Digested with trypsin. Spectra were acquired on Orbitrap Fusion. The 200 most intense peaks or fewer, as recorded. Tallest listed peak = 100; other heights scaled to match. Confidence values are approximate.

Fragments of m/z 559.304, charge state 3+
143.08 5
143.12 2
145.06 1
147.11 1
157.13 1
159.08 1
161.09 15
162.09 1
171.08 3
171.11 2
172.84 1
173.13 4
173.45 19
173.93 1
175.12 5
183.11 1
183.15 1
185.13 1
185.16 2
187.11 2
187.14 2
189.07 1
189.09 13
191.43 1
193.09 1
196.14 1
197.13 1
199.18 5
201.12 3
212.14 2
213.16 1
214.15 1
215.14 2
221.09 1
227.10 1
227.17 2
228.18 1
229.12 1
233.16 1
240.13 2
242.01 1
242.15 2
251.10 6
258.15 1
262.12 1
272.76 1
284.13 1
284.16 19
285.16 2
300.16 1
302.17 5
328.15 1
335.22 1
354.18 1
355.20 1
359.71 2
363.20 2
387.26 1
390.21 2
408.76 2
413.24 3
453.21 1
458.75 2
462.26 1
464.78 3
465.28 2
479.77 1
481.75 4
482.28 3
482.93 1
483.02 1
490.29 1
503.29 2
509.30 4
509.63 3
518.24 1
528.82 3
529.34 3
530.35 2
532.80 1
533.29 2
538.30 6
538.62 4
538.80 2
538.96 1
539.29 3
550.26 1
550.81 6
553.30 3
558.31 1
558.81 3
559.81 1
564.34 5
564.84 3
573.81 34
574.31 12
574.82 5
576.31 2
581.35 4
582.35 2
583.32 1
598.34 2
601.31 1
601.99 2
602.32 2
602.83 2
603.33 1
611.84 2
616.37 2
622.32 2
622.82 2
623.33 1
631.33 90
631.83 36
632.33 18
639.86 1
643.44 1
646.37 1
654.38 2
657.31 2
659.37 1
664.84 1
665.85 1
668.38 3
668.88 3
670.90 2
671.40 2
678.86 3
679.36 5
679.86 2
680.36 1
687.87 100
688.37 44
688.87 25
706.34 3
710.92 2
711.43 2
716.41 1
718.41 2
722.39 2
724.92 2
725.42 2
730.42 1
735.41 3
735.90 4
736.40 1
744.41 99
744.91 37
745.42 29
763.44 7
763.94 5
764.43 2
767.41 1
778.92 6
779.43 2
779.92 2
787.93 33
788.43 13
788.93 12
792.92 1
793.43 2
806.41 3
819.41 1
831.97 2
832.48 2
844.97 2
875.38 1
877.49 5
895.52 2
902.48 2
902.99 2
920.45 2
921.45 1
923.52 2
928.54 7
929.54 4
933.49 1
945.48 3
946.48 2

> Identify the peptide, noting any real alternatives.
TSLLDAIRETNVTSR
Probability: 99%

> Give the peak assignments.
mz,ion
687.87,y12 2+
744.41,y13 2+
631.33,y11 2+
688.37,y12 2+ isotope
744.91,y13 2+ isotope
631.83,y11 2+ isotope
573.81,y10 2+
787.93,y14 2+
745.42,y13 2+ 2nd isotope
688.87,y12 2+ 2nd isotope
284.16,b3-H2O
632.33,y11 2+ 2nd isotope
161.09,a2
189.09,b2
788.43,y14 2+ isotope
574.31,y10 2+ isotope
788.93,y14 2+ 2nd isotope
538.30,y9 2+
778.92,y14-H2O 2+
302.17,b3
175.12,y1
199.18,internal LL-CO
679.36,y12-NH3 2+
574.82,y10 2+ 2nd isotope
173.13,internal SL-CO
481.75,y8 2+
735.90,y13-NH3 2+
806.41,y7
553.30,parent-H2O 3+
539.29,y9 2+ 2nd isotope
678.86,y12-H2O 2+
171.08,b2-H2O
201.12,internal SL
735.41,y13-H2O 2+
413.24,internal LLDA
945.48,y8-NH3
538.80,y9 2+ isotope
285.16,b3-H2O isotope
227.17,internal LL
363.20,y3
622.82,y11-NH3 2+
679.86,y12-NH3 2+ isotope
576.31,y5
622.32,y11-H2O 2+
779.43,y14-H2O 2+ isotope
946.48,y8-NH3 isotope
680.36,y12-NH3 2+ 2nd isotope
736.40,y13-NH3 2+ isotope
462.26,y4
601.31,b6
300.16,internal LDA
162.09,a2 isotope
183.11,internal SL-H2O
229.12,internal LD
157.13,internal AI-CO
185.13,internal AI

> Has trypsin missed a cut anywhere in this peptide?
1 left uncut: after R8.